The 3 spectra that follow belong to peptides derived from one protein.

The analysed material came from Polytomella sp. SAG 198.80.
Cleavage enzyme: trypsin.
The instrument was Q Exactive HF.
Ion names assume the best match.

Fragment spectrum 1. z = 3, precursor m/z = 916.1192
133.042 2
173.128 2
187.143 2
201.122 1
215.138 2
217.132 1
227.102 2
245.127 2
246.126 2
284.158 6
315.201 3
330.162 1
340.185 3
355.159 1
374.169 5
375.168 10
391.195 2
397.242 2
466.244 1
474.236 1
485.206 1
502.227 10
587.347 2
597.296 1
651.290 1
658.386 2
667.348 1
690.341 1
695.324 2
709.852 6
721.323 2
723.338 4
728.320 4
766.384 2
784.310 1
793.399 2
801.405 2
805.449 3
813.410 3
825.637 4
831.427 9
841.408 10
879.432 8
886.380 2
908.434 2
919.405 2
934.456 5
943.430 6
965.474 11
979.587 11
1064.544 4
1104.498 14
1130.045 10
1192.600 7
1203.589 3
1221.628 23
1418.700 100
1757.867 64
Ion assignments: 315.20: y3, 587.35: y6, 658.39: y7, 805.45: y8, 965.47: y9, 1064.54: y10, 1192.60: y12, 1418.70: y14, 709.85: y14 2+, 766.38: y15 2+, 1757.87: y17, 879.43: y17 2+, 1130.05: y21 2+, 215.14: b2, 375.17: b3, 201.12: y2-NH3, 474.24: y9-H2O 2+, 934.46: y18-H2O 2+, 187.14: a2, 217.13: PF-CO internal, 227.10: PE internal, 245.13: PF internal, 340.19: PEL internal, 355.16: EQP internal, 374.17: PFE internal, 502.23: PFEQ internal, 728.32: PFEQPE internal, 133.04: immonium C(cam)
Putative peptide: TLC[Carbamidomethyl]IPFEQPELPEGAVC[Carbamidomethyl]FASGKPAK
ID confidence: confident

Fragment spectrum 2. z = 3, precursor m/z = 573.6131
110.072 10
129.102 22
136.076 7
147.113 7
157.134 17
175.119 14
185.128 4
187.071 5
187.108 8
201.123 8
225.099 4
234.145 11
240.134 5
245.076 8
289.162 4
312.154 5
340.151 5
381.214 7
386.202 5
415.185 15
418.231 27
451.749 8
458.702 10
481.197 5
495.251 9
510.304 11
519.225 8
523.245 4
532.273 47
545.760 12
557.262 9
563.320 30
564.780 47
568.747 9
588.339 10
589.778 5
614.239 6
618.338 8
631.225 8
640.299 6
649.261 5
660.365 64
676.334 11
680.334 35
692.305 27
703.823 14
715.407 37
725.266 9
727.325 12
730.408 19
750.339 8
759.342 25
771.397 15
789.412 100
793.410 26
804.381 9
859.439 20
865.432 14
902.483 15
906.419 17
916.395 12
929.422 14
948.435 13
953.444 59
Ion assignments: 147.11: y1, 234.15: y2, 381.21: y3, 495.25: y4, 680.33: y6, 793.41: y7, 953.44: y8, 545.76: y9 2+, 703.82: y13 2+, 185.13: b2, 129.10: y1-H2O, 759.34: y14-NH3 2+, 157.13: a2, 110.07: immonium H
Putative peptide: AIQGATSHC[Carbamidomethyl]LGQNFSK
ID confidence: confident

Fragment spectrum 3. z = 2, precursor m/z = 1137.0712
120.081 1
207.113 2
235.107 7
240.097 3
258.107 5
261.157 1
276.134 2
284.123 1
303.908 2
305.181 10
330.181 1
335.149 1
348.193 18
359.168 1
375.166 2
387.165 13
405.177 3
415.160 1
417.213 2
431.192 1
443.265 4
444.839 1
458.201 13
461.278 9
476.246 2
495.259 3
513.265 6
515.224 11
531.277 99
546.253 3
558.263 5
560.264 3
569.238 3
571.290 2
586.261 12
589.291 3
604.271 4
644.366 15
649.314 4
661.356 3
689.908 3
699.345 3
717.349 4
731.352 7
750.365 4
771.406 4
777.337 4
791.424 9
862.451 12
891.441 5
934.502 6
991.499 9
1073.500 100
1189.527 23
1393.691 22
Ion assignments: 305.18: y3, 531.28: y5, 644.37: y6, 791.42: y7, 862.45: y8, 991.50: y9, 258.11: b2, 405.18: b3, 604.27: b6, 717.35: b7, 513.27: y5-H2O, 240.10: b2-H2O, 387.17: b3-H2O, 458.20: b4-H2O, 515.22: b5-H2O, 586.26: b6-H2O, 699.35: b7-H2O, 1393.69: b13-H2O, 261.16: FI internal, 276.13: QF internal, 348.19: ALY internal, 120.08: immonium F
Putative peptide: EQFAGALYTTTVEAFIPETGK
ID confidence: confident

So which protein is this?
proline--tRNA ligase (PPAR00522_LOCUS13605, A0A7S0V630, Polytomella parva).

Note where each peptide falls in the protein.
EQFAGALYTTTVEAFIPETGK (260-280), AIQGATSHCLGQNFSK (281-296), TLCIPFEQPELPEGAVCFASGKPAK (514-538).

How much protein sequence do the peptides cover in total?
The protein has 547 residues and they cover 62 of them (11%).